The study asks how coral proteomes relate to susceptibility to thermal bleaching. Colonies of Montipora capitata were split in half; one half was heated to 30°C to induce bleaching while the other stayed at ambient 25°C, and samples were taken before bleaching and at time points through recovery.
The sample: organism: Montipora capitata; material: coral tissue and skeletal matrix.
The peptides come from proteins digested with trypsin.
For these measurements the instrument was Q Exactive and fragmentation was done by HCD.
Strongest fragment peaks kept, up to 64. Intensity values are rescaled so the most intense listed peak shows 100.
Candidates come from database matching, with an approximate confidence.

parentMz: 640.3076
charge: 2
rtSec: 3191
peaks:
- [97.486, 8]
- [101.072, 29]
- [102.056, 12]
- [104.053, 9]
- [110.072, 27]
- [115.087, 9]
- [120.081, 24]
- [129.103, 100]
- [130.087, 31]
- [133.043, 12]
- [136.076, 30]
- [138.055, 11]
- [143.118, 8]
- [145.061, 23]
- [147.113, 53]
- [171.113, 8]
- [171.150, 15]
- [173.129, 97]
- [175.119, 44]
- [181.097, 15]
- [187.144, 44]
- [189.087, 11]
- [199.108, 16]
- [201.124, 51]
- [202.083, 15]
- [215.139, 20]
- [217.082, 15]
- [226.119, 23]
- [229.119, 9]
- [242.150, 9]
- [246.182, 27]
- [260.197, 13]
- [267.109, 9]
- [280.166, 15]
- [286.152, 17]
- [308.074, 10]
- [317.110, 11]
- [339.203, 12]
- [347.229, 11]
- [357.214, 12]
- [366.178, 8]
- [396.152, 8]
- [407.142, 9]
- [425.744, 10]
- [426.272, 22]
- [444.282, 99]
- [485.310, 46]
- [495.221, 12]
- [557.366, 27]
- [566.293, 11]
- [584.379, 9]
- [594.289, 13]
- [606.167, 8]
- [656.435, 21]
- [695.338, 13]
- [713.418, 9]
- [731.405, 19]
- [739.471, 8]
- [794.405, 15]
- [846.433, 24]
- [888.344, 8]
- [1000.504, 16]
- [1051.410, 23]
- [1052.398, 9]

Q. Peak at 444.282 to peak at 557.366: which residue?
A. They sit 113.084 apart, and that matches leucine or isoleucine (L/I) (residue mass 113.084).

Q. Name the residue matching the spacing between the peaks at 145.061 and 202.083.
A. The residue mass of glycine (G) is 57.021, which matches the gap of 57.022.

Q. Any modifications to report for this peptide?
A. Yes, the peptide is modified: carbamidomethylation on C5 and oxidation on M6.

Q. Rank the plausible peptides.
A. SGGDC(+57.02)M(+15.99)VLPTVK
Conf.: 99%

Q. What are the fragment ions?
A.
M immonium 104.053
y1-H2O 129.103
y1-NH3 130.087
C(cam) immonium 133.043
b2 145.061
y1 147.113
b3 202.083
y2 246.182
b4 317.110
y3 347.229
C(+57.02)M(+15.99)V internal 407.142
y4-H2O 426.272
y4 444.282
y5 557.366
b6-H2O 606.167
y6 656.435
y7-CH4SO 739.471

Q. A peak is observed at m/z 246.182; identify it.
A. Ion y2 is the peak at m/z 246.182: the last 2 residues (VK), charge 1+.